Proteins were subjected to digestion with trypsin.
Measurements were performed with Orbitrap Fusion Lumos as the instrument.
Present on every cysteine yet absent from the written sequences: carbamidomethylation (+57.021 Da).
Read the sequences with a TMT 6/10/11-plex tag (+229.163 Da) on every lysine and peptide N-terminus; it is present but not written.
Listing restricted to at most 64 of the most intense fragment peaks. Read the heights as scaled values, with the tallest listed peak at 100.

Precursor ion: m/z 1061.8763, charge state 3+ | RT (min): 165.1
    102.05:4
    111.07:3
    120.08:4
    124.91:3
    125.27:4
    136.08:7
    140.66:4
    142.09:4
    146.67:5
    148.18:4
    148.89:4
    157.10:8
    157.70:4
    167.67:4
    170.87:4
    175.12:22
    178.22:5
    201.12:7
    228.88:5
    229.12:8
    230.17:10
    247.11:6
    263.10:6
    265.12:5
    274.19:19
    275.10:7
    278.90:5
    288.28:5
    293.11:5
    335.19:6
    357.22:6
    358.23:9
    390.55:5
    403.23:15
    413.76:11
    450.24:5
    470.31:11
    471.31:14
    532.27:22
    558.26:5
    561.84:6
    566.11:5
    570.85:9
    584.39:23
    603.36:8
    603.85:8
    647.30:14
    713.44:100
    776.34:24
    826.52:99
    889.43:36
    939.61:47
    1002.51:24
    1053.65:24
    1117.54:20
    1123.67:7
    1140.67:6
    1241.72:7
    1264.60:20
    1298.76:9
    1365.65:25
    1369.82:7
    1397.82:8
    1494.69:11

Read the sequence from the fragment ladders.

Precursor at m/z 1061.8763 and 3+, hence neutral mass 3182.607 Da.

y ladder, read from the C-terminal end, beginning with water plus a proton (19.018):
y1 175.12: +156.10 = R
y2 274.19: +99.07 = V
y3 403.23: +129.04 = E
y4 532.27: +129.04 = E
y5 647.30: +115.03 = D
y6 776.34: +129.04 = E
y7 889.43: +113.09 = L/I
y8 1002.51: +113.08 = L/I
y9 1117.54: +115.03 = D
y10 1264.60: +147.06 = F
y11 1365.65: +101.05 = T
y12 1494.69: +129.04 = E
From the final y ion to the full peptide (MH+): 1688.92 = a gap (residues unknown)

b ions in order from the N-terminus, measured from a proton (1.007):
b1 358.23: +357.22 = Q with the terminal +229.16
b2 471.31: +113.08 = L/I
b3 584.39: +113.08 = L/I
b4 713.44: +129.05 = E
b5 826.52: +113.08 = L/I
b6 939.61: +113.09 = L/I
b7 1053.65: +114.04 = N
b9 1241.72: +188.07 = a gap that could be G + M, or S + T
b10 1298.76: +57.04 = G
b11 1397.82: +99.06 = V

The complement of y 1494.69 lies 292.11 from b 1397.82: a gap that could be E + Y

So far the sequence reads QLLELLN[gap 188.07]GV[gap 292.11]ETFDLLEDEEVR, with masses in place of the unread parts. Mass does not tell L from I, so L stands for either.

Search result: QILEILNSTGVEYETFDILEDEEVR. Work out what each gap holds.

188.07 Da is ST, whose residues add up to 188.080.
292.11 Da is EY, whose residues add up to 292.106.
Total: 3182.607 Da calculated, 3182.607 Da from the precursor.

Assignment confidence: 0.99
Fragment annotation: 175.12 y1 | 274.19 y2 | 403.23 y3 | 532.27 y4 | 647.30 y5 | 776.34 y6 | 889.43 y7 | 1002.51 y8 | 1117.54 y9 | 1264.60 y10 | 1365.65 y11 | 1494.69 y12 | 358.23 b1 | 471.31 b2 | 584.39 b3 | 713.44 b4 | 826.52 b5 | 939.61 b6 | 1053.65 b7 | 1241.72 b9 | 1298.76 b10 | 1397.82 b11 | 1369.82 a11 | 157.10 internal GV | 201.12 internal VE-CO | 229.12 internal VE | 263.10 internal FD | 265.12 internal EY-CO | 275.10 internal EY-H2O | 293.11 internal EY | 102.05 Imm-E | 120.08 Imm-F | 136.08 Imm-Y | 230.17 whole tag